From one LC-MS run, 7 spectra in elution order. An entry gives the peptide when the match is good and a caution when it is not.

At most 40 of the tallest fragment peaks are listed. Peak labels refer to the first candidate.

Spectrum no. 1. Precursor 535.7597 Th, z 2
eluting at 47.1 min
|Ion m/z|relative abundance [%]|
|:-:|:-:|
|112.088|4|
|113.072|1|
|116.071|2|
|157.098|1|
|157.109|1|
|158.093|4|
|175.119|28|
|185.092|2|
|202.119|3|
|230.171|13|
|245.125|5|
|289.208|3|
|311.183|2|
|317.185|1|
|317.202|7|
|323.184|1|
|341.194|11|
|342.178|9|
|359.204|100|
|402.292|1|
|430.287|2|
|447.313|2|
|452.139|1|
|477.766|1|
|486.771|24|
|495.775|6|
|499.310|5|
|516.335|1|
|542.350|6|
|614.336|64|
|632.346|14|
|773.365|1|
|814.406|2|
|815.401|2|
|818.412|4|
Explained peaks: 112.088 (immonium R-NH3), 157.098 (int PS-CO), 157.109 (y1-H2O), 158.093 (y1-NH3), 175.119 (y1), 185.092 (int PS), 230.171 (intact tag), 245.125 (y2-NH3), 289.208 (a1), 317.202 (b1), 341.194 (y3-H2O), 342.178 (y3-NH3), 359.204 (y3), 402.292 (a2), 430.287 (b2), 486.771 (p-H3PO4 2+), 499.310 (b3-H3PO4), 614.336 (b4-H3PO4)
Candidate: (tmt)-SLS(ph)DPSR
Match confidence: confident
Next best: -

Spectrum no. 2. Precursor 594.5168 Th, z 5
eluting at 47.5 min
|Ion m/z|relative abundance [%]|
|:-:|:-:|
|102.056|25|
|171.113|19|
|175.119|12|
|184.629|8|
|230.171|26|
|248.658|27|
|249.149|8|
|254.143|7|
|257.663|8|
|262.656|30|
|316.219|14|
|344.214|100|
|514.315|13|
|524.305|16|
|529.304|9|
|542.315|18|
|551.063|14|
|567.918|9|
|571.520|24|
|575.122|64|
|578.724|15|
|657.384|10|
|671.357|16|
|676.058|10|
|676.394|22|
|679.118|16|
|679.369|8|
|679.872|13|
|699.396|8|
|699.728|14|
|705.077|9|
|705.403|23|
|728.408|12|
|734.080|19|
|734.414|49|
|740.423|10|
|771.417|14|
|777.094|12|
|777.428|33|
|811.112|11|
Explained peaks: 102.056 (immonium E), 175.119 (y1), 230.171 (intact tag), 316.219 (a1), 344.214 (b1), 514.315 (a3), 524.305 (b3-H2O), 542.315 (b3), 671.357 (b4)
Candidate: (tmt)-NPTESSGNTGRPK(tmt)EES(ph)LK(tmt)NR
Match confidence: unlikely
Next best: (tmt)-NPTESS(ph)GNTGRPK(tmt)EESLK(tmt)NR (unlikely); (tmt)-NPTES(ph)SGNTGRPK(tmt)EESLK(tmt)NR (unlikely); (tmt)-NPTESSGNT(ph)GRPK(tmt)EESLK(tmt)NR (unlikely)

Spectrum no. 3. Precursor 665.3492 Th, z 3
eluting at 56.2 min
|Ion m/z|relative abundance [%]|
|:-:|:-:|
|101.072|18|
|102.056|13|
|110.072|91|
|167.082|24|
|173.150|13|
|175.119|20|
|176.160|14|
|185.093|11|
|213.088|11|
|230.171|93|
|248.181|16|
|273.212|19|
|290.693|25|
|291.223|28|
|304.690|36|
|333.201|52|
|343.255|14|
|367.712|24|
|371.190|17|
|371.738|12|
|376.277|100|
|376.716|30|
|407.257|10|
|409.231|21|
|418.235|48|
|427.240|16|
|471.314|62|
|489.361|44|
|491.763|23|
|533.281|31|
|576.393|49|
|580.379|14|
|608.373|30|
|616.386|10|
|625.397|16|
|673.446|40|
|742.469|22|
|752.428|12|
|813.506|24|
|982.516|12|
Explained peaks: 101.072 (immonium Q), 102.056 (immonium E), 110.072 (immonium H), 167.082 (int PS-H2O), 185.093 (int PS), 230.171 (intact tag), 304.690 (b3 2+), 333.201 (b4 2+), 343.255 (b1), 367.712 (b5-H2O 2+), 371.738 (y5-H3PO4 2+), 376.277 (y1), 376.716 (b5 2+), 407.257 (y6-H3PO4 2+), 418.235 (b6-H2O 2+), 427.240 (b6 2+), 471.314 (b2), 489.361 (y2), 491.763 (b7 2+), 533.281 (b8-H2O 2+), 576.393 (y3), 580.379 (a3), 608.373 (b3), 673.446 (y4), 742.469 (y5-H3PO4), 752.428 (b5), 813.506 (y6-H3PO4), 982.516 (b7)
Candidate: (tmt)-LQHGSTETAS(ph)PSIK(tmt)
Match confidence: confident
Next best: -

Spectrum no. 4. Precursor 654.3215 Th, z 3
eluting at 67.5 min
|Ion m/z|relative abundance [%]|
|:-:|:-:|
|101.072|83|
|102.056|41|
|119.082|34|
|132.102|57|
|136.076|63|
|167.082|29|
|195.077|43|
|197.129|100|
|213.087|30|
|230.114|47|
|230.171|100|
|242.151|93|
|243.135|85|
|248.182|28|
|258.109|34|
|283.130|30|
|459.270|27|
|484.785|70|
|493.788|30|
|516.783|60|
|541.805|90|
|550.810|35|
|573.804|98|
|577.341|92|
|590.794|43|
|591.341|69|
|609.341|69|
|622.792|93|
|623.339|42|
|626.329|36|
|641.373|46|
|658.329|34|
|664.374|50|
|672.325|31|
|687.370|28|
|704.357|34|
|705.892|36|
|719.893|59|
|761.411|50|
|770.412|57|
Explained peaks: 101.072 (immonium Q), 102.056 (immonium E), 132.102 (y1), 230.171 (intact tag), 242.151 (y2-H2O), 243.135 (y2-NH3), 459.270 (b4-H3PO4 2+), 516.783 (b5-H3PO4 2+), 573.804 (b6-H3PO4 2+), 622.792 (b6 2+), 623.339 (b7-H3PO4 2+), 672.325 (b7 2+), 687.370 (b8-H3PO4 2+)
Candidate: (tmt)-M(ox)NS(ph)K(tmt)DNVQETQI
Match confidence: confident
Next best: -

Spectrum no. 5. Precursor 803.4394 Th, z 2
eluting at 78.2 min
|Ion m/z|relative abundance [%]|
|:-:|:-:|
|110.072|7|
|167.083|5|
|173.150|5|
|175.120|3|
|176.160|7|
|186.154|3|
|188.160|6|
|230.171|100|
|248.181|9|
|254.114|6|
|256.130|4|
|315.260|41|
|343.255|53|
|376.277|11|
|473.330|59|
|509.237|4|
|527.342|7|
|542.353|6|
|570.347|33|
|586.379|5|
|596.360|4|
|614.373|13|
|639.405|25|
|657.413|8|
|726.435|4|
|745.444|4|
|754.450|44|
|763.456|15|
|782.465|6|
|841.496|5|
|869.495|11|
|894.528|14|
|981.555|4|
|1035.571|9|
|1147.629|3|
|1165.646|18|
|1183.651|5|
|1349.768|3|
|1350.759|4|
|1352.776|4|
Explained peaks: 230.171 (intact tag), 256.130 (int SPA), 315.260 (a1), 343.255 (b1), 376.277 (y1), 473.330 (y2), 527.342 (b3), 542.353 (y3-H3PO4), 586.379 (a4), 596.360 (b4-H2O), 614.373 (b4), 639.405 (y4-H3PO4), 726.435 (y5-H3PO4), 754.450 (p-H3PO4 2+), 782.465 (b6), 841.496 (a7), 869.495 (b7), 894.528 (y7-H3PO4), 981.555 (y8-H3PO4), 1035.571 (b9-H3PO4), 1165.646 (y10-H3PO4)
Candidate: (tmt)-LPSSPASPS(ph)PK(tmt)
Match confidence: probable
Next best: -

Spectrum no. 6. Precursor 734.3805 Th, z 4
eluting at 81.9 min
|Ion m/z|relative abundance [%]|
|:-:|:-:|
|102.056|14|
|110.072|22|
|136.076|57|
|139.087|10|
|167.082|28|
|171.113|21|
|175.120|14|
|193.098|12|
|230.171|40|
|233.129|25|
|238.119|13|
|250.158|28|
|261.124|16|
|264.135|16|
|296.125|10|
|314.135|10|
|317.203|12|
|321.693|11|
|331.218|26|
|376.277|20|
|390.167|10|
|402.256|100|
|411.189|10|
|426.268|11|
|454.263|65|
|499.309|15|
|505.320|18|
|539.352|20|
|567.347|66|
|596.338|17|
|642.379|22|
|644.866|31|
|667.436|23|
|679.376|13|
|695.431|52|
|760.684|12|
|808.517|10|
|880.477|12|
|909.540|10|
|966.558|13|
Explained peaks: 102.056 (immonium E), 110.072 (immonium H), 136.076 (immonium Y), 171.113 (int AV), 230.171 (intact tag), 233.129 (int PY-CO), 261.124 (int PY), 296.125 (int PSE-H2O), 314.135 (int PSE), 317.203 (b1), 321.693 (y3 2+), 376.277 (y1), 390.167 (int EPY), 411.189 (int PSEP), 426.268 (a2), 454.263 (b2), 505.320 (y2), 539.352 (a3), 567.347 (b3), 596.338 (y9 2+), 642.379 (y3), 644.866 (y10 2+), 679.376 (y11-H3PO4 2+), 880.477 (b6), 909.540 (y6), 966.558 (y7)
Candidate: (tmt)-SHIPSEPYEPIS(ph)PPQGPAVHEK(tmt)
Match confidence: likely
Next best: (tmt)-SHIPSEPY(ph)EPISPPQGPAVHEK(tmt) (unlikely)

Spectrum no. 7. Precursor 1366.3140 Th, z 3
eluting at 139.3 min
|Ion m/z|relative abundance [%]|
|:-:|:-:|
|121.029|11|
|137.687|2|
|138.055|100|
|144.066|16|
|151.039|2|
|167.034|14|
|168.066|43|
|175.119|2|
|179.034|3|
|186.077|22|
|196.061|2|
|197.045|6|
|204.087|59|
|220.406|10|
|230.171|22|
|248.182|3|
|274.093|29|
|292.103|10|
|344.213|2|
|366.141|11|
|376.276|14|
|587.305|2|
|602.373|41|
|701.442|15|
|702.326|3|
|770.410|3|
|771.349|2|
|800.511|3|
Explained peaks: 230.171 (intact tag), 344.213 (b1), 376.276 (y1), 587.305 (b3), 602.373 (y3), 701.442 (y4), 702.326 (b4), 771.349 (b5-H3PO4), 800.511 (y5)
Candidate: (tmt)-NQDDS(ph)LTETDTLEITDQDM(ox)FGDVSTSLVVPEK(tmt)
Match confidence: unlikely
Next best: (tmt)-NQDDSLTETDTLEITDQDM(ox)FGDVSTS(ph)LVVPEK(tmt) (unlikely); (tmt)-NQDDSLTETDTLEITDQDM(ox)FGDVS(ph)TSLVVPEK(tmt) (unlikely); (tmt)-NQDDSLTETDTLEITDQDM(ox)FGDVST(ph)SLVVPEK(tmt) (unlikely)

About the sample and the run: Derived from Mus musculus. Sample details: method: TMT labelled, phosphopeptide enrichment, LC-MS/MS. Digestion: trypsin. Peptides were fragmented with HCD.